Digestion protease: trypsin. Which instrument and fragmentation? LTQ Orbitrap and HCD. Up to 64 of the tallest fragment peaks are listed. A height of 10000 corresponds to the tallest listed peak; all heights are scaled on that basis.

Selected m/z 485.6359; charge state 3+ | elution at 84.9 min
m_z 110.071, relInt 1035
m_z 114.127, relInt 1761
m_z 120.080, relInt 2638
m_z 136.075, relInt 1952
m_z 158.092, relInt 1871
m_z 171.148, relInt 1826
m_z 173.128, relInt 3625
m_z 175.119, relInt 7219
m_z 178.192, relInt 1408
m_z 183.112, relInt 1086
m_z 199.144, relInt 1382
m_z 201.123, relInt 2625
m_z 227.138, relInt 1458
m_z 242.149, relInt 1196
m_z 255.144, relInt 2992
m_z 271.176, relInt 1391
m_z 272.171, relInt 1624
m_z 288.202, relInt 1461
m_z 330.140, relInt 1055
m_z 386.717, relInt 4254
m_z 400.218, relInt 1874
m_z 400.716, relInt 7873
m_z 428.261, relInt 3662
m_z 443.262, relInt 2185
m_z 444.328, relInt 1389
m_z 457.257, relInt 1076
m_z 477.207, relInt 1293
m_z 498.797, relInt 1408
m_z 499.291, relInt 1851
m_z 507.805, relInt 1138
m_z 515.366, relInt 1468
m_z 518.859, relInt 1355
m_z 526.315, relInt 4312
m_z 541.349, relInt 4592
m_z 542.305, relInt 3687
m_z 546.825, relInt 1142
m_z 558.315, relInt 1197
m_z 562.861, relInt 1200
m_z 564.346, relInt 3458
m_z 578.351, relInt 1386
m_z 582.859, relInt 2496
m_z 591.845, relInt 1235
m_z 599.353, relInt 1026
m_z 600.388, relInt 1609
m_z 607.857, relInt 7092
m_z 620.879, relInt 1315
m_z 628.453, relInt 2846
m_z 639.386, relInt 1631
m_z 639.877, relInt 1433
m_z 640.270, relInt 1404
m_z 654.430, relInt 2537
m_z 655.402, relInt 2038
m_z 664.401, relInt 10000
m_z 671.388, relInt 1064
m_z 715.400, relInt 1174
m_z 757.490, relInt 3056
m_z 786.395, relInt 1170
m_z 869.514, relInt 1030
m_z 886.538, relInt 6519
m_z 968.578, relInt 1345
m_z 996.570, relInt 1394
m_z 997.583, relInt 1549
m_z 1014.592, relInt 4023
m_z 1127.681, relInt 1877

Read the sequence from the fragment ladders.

Converting the precursor at m/z 485.6359 (3+) to neutral mass gives 1453.886 Da.

Start at 19.018 (water plus a proton) and follow the y series from the C-terminus:
y1 175.119: +156.101 = R
y2 288.202: +113.083 = L/I
y3 444.328: +156.126 = K(+28.03)
y4 515.366: +71.038 = A
y5 628.453: +113.087 = L/I
y6 757.490: +129.037 = E
y7 886.538: +129.048 = E
y8 1014.592: +128.054 = Q
y9 1127.681: +113.089 = L/I
The gap from the last y ion to the whole peptide (MH+) is 327.21, which corresponds to residues not identified by this step

What the steps support is [gap 327.21]LQEELAK[Dimethyl]LR; they leave the rest open. Any L could be I.

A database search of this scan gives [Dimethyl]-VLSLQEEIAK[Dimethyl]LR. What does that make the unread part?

The gap of 327.21 is [Dimethyl]-VLS, calculated 327.216.
Calculated mass 1453.887 Da; observed 1453.886 Da.

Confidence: probable, 90%
Peak assignments: 158.092 = y1-NH3; 173.128 = internal-LS-CO; 175.119 = y1; 183.112 = internal-LS-H2O; 201.123 = internal-LS; 242.149 = internal-LQ; 271.176 = y2-NH3; 288.202 = y2; 444.328 = y3; 498.797 = y8-H2O++; 499.291 = y8-NH3++; 507.805 = y8++; 515.366 = y4; 564.346 = y9++; 599.353 = y10-NH3++; 607.857 = y10++; 628.453 = y5; 655.402 = y11-H2O++; 664.401 = y11++; 757.490 = y6; 869.514 = y7-NH3; 886.538 = y7; 996.570 = y8-H2O; 997.583 = y8-NH3; 1014.592 = y8; 1127.681 = y9